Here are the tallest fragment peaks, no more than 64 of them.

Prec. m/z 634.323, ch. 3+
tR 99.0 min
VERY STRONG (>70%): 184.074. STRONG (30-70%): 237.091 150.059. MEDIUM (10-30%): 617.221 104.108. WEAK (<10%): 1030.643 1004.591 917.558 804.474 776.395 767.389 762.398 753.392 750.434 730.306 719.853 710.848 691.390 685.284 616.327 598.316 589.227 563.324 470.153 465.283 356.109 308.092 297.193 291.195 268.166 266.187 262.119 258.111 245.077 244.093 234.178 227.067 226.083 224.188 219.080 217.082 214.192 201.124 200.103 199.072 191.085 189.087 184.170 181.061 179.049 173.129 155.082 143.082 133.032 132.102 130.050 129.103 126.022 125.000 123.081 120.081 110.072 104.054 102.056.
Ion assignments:
150.059,y1
237.091,y2
245.077,b2
719.853,b13(2+)
776.395,b14(2+)
219.080,y2-H2O
227.067,b2-H2O
356.109,b3-H2O
470.153,b4-H2O
617.221,b5-H2O
730.306,b6-H2O
710.848,b13-H2O(2+)
767.389,b14-H2O(2+)
102.056,a1
217.082,a2
268.166,int. PGI
104.054,imm. M
110.072,imm. H
120.081,imm. F
Possible sequences:
- EDENFILKHTGPGILSM	90%
PTMs: none
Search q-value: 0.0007
Taxon: Mus musculus

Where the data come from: The analysed material came from Mus musculus. Enzyme field: none; sample not digested. Fragmentation = HCD.